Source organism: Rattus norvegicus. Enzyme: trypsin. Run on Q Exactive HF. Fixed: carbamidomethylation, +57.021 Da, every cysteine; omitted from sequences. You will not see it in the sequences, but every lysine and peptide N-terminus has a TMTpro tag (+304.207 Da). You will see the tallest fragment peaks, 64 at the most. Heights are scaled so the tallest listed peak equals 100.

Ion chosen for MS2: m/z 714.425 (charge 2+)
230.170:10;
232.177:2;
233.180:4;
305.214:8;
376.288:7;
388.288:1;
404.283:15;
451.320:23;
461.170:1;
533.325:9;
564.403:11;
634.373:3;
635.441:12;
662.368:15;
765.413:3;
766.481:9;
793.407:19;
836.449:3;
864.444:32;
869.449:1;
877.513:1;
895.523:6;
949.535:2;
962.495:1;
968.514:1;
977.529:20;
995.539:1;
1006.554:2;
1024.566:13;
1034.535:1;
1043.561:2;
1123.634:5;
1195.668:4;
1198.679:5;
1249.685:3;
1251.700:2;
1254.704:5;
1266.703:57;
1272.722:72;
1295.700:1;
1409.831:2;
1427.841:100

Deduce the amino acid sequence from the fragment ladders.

From precursor m/z 714.425 and charge 2+, the neutral mass comes to 1426.835 Da.

The y series goes from the C-terminus, and its starting value is water plus a proton (19.018):
y1 451.320: +432.302 = K(+304.21)
y2 564.403: +113.083 = L/I
y3 635.441: +71.038 = A
y4 766.481: +131.040 = M
y5 895.523: +129.042 = E
y6 1024.566: +129.043 = E
Going from the last y ion to the whole peptide (MH+): 403.28 = V with the terminal +304.21

b-ion series, N-terminus onward, starting at 1.007 (a proton):
b1 404.283: +403.276 = V with the terminal +304.21
b2 533.325: +129.042 = E
b3 662.368: +129.043 = E
b4 793.407: +131.039 = M
b5 864.444: +71.037 = A
b6 977.529: +113.085 = L/I
Last b ion to MH+ minus water: 432.30 = K(+304.21)

VEEMAIK matches; calculated mass 1426.835 Da. The masses do not tell L from I, so that choice is not read from the ladders.

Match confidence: 0.95
Peak identities: 305.214 -> intact tag, 376.288 -> a1, 404.283 -> b1, 451.320 -> y1, 461.170 -> internal EEMA, 533.325 -> b2, 564.403 -> y2, 634.373 -> a3, 635.441 -> y3, 662.368 -> b3, 765.413 -> a4, 766.481 -> y4, 793.407 -> b4, 836.449 -> a5, 864.444 -> b5, 877.513 -> y5-H2O, 895.523 -> y5, 949.535 -> a6, 977.529 -> b6, 1006.554 -> y6-H2O, 1024.566 -> y6, 1427.841 -> p